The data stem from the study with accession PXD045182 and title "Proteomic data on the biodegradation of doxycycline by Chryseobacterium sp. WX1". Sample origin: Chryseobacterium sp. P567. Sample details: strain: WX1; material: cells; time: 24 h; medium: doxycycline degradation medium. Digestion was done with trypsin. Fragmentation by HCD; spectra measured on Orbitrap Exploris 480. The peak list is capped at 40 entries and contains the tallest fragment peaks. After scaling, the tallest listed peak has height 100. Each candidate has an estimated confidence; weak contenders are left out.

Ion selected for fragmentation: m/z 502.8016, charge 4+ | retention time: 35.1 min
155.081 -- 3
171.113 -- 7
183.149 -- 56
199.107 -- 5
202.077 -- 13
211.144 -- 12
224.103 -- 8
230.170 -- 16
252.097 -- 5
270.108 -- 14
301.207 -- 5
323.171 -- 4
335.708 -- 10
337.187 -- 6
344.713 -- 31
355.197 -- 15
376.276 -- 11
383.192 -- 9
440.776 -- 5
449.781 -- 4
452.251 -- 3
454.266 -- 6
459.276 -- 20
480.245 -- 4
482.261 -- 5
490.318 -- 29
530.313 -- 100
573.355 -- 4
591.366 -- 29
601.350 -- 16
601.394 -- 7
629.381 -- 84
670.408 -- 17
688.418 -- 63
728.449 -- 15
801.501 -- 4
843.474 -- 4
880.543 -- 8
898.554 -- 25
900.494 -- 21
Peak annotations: 376.276 y1 +K[+229.1629] | 490.318 y2 +N | 591.366 y3 +T | 688.418 y4 +P | 344.713 y4++ | 801.501 y5 +L | 898.554 y6 +P | 449.781 y6++ | 301.207 b1 +[+229.1629]-A | 459.276 b3 +TG | 530.313 b4 +A | 629.381 b5 +V | 728.449 b6 +V | 843.474 b7 +N[+0.9840] | 900.494 b8 +G | 573.355 y3-H2O | 670.408 y4-H2O | 335.708 y4-H2O++ | 880.543 y6-H2O | 440.776 y6-H2O++ | 155.081 int GP | 171.113 int AV | 183.149 int PI-CO | 199.107 int PT | 211.144 int PI | 270.108 int N[+0.9840]GP | 383.192 int N[+0.9840]GPI | 230.170 whole tag
Proposed sequence: [+229.1629]-ATGAVVN[+0.9840]GPIPLPTNK[+229.1629]
How sure: 0.99
Modified residues: a TMT 6/10/11-plex tag on the N-terminus, deamidation on N7 and a TMT 6/10/11-plex tag on K16 | Cleavages seen: 13 of 15